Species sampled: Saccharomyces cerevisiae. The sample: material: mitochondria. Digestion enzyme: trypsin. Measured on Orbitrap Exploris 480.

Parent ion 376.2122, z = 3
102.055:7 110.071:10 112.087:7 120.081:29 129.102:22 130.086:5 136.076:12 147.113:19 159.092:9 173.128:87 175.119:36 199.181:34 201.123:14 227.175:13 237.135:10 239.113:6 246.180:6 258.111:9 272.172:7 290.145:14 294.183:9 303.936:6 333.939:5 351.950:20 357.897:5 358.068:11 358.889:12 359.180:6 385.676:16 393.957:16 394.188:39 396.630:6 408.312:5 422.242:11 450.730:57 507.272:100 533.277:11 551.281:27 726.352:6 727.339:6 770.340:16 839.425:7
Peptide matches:
1. ILLPRDEDR (99%)
Mods: none; Calculated mass: 1125.6142 Da; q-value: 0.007; Protein: COX3 mRNA-specific translational activator PET494 (PET494, P07390); Position in protein: 441-449; Observed mass: 1125.615 Da; Order not fixed by the main ion series: P4-E7
Ion assignments: 102.055 imm. E; 112.087 imm. R-NH3; 175.119 y(1); 199.181 a(2); 227.175 b(2); 290.145 y(2); 385.676 y(6)-NH3(2+); 394.188 y(6)(2+); 450.730 y(7)(2+); 507.272 y(8)(2+); 770.340 y(6)-NH3